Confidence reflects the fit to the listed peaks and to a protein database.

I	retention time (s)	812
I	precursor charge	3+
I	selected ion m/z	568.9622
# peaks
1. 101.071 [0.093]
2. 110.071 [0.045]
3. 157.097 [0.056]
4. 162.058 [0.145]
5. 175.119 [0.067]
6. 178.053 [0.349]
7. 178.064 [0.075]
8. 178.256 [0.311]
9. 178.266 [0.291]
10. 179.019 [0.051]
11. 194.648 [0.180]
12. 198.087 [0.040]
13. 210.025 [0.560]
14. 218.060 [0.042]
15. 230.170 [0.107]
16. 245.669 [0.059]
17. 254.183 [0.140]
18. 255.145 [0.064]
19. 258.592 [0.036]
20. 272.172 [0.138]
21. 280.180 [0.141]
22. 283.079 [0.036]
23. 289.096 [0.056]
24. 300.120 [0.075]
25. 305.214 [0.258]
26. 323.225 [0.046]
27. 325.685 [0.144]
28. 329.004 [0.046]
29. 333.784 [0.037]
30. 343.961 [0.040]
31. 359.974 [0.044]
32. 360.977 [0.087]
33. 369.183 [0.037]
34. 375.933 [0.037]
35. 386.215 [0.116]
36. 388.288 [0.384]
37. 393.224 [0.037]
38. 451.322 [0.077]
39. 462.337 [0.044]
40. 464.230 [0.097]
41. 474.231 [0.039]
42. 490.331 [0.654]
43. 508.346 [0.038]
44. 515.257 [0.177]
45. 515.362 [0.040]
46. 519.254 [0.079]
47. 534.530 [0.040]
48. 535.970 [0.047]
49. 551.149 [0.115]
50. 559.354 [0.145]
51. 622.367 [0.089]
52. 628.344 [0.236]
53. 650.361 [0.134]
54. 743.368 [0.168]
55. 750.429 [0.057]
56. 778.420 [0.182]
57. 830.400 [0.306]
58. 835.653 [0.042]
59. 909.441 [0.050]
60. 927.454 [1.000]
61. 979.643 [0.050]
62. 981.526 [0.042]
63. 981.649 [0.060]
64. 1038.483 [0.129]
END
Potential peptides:
1. K[TMTpro]GC[Carbamidomethyl]QPSDIENPR (98%)
Bond coverage: 10 of 11
Source protein: Integrin beta-1 (Itgb1, P09055)
Neutral mass: 1703.865 Da
Order not shown by the fragments: K1-G2
Fragment assignments:
| m/z | ion |
|---|---|
| 101.071 | immonium Q |
| 175.119 | y1 |
| 218.060 | int(GC[Carbamidomethyl]) |
| 245.669 | b2^2 |
| 255.145 | y2-NH3 |
| 272.172 | y2 |
| 289.096 | int(C[Carbamidomethyl]Q) |
| 300.120 | int(PSD) |
| 305.214 | intact tag |
| 325.685 | b3^2 |
| 386.215 | y3 |
| 462.337 | a2 |
| 464.230 | y8^2 |
| 490.331 | b2 |
| 515.257 | y4 |
| 519.254 | y9-H2O^2 |
| 622.367 | a3 |
| 628.344 | y5 |
| 650.361 | b3 |
| 743.368 | y6 |
| 750.429 | a4 |
| 778.420 | b4 |
| 830.400 | y7 |
| 909.441 | y8-H2O |
| 927.454 | y8 |
| 1038.483 | y9-NH3 |

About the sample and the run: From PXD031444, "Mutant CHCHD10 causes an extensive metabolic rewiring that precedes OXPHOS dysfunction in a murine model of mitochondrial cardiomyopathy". The specimen is from Mus musculus. Sample details: material: heart. The enzyme used for digestion was trypsin. The fragmentation method was HCD, and the measurements were made on Orbitrap Fusion Lumos.